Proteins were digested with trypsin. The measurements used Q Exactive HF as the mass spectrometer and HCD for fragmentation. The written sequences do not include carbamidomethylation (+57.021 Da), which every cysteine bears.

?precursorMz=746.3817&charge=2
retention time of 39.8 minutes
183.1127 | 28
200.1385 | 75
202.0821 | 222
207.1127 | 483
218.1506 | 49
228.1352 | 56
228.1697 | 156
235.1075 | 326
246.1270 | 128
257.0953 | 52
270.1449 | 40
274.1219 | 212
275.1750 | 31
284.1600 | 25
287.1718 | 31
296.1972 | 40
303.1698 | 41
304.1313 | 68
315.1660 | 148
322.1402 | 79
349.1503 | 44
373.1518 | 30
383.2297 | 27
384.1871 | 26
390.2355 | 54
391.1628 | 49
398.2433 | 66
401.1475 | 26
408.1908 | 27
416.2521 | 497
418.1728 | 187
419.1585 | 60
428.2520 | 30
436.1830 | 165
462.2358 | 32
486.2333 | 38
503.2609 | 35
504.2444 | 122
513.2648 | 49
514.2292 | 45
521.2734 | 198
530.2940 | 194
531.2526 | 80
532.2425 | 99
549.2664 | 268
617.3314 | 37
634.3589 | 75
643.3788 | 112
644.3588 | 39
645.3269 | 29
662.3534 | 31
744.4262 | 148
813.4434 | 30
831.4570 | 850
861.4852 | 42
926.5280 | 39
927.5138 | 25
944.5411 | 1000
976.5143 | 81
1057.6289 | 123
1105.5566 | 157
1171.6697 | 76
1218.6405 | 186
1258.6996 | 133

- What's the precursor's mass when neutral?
  A neutral mass of 1490.749 Da follows from (m/z − 1.00728) × 2.

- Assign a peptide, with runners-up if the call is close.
  1) ICLEDNILMSGVK [confident]

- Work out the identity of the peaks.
  228.17	y2-H2O
246.13	a2
274.12	b2
390.24	y4
503.26	y5-H2O
504.24	y5-NH3
521.27	y5
617.33	y6-NH3
634.36	y6
861.49	y8
976.51	y9
1105.56	y10
1218.64	y11
Probable co-eluting peptide: SFSNIISTLNPTAK (2+, m/z 746.90): y2 218.15, b2 235.11, b3 322.14, y4 416.25, b4 436.18, y5 530.29, b5 549.27, y6 643.38, b6 662.35, y7 744.43, y8 831.46, y9 944.54, y10 1057.63, y11 1171.67, y12 1258.70